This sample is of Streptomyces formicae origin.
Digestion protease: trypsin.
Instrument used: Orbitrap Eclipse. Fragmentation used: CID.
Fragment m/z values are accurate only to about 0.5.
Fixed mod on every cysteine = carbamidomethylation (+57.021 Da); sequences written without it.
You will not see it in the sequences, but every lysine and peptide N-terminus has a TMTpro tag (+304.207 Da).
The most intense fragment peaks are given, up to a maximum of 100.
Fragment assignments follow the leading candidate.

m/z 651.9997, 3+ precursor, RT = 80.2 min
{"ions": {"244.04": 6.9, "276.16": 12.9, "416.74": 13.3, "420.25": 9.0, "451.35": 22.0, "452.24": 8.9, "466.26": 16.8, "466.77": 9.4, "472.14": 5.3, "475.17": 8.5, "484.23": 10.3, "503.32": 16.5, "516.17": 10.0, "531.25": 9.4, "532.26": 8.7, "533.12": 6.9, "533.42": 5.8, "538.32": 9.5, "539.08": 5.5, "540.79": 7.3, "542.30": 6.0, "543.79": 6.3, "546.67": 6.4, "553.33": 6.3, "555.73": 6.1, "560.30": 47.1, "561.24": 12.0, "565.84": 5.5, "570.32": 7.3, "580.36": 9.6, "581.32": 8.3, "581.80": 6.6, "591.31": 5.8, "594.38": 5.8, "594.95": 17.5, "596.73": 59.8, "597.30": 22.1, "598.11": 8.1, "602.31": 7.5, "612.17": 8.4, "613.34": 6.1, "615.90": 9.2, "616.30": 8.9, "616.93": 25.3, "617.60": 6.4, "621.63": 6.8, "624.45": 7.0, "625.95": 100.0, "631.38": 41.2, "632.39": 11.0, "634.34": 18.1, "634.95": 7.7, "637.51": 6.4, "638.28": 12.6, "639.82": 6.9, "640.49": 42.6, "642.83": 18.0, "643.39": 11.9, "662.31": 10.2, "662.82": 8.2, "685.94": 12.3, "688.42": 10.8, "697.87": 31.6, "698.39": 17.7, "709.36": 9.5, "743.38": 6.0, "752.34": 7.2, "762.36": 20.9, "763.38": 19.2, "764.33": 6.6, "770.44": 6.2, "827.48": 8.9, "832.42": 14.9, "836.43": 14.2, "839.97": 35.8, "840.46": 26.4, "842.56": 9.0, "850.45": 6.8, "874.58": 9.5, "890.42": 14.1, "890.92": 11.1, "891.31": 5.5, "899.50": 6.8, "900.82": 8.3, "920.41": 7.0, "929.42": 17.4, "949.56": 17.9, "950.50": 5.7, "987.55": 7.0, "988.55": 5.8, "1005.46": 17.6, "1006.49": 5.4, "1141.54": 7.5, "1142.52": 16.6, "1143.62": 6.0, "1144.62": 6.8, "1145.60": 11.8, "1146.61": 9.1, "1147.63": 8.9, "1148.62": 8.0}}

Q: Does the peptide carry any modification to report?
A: No, none to report.

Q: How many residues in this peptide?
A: 15 amino acid residues.

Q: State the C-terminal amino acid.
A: Arginine, written R.

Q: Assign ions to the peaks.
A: 276.16 [y2]; 420.25 [b1]; 503.32 [y4]; 542.30 [y5-18]; 560.30 [y5]; 561.24 [y5+i]; 597.30 [b8^2]; 616.30 [b3-18]; 631.38 [y6]; 632.39 [y6+i]; 634.34 [b3]; 662.31 [b9^2]; 697.87 [b10^2]; 762.36 [y7]; 832.42 [b5-18]; 839.97 [b13^2]; 850.45 [b5]; 890.42 [b14^2]; 949.56 [b6]; 950.50 [b6+i]; 1005.46 [y9]; 1006.49 [y9+i]

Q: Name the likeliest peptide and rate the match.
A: DLTESVNEMAGNLTR (0.99)

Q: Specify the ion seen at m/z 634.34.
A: m/z 634.34 is assigned as b3, that is, the first 3 residues (DLT), charge 1+.

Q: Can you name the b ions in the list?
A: b1, b3, b5, b6, b8, b9, b10, b13 and b14.